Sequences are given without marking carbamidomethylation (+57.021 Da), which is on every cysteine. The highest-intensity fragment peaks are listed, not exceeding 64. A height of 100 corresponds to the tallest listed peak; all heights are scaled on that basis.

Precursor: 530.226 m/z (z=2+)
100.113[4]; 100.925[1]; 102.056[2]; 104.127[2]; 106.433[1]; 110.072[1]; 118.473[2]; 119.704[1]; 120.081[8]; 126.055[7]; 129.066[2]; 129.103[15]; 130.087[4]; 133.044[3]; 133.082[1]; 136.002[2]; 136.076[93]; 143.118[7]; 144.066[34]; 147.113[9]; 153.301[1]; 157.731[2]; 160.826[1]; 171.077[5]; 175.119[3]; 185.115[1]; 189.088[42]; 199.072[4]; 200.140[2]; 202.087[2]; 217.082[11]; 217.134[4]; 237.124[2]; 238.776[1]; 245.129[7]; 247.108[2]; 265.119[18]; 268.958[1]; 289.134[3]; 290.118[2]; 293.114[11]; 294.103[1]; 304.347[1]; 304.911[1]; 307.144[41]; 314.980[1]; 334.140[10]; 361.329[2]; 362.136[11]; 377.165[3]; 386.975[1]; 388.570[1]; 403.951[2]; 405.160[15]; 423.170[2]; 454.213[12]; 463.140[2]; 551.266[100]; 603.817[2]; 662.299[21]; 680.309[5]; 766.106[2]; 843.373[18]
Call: DTYEPFCK
ID confidence: 0.99
Elemental formula: C47H66N10O16S | Theoretical neutral mass: 1058.4379 Da | Bond coverage: 6 of 7 | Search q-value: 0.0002 | Species: Mus musculus | Precursor neutral mass: 1058.437 Da | Residues whose order the peaks leave open: D1-T2
What each peak is: 551.266: y4 | 136.076: immonium Y | 189.088: a2 | 307.144: y2 | 662.299: y5-H2O | 843.373: y6 | 265.119: internal-TY | 129.103: y1-H2O | 405.160: internal-PFC | 454.213: y3 | 362.136: b3-H2O | 217.082: b2 | 293.114: internal-YE | 147.113: y1 | 120.081: immonium F | 245.129: internal-PF | 680.309: y5 | 217.134: internal-PF-CO | 199.072: b2-H2O | 130.087: y1-NH3 | 289.134: y2-H2O | 133.044: immonium C(cam) | 237.124: internal-TY-CO | 290.118: y2-NH3 | 247.108: internal-TY-H2O | 102.056: immonium E

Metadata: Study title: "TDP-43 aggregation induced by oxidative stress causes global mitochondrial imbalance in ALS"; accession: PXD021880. Sample species: Mus musculus. Digestion protease: trypsin. The instrument was Q Exactive HF. Processing: isotope clusters collapsed and converted to charge 1; other peaks left as measured.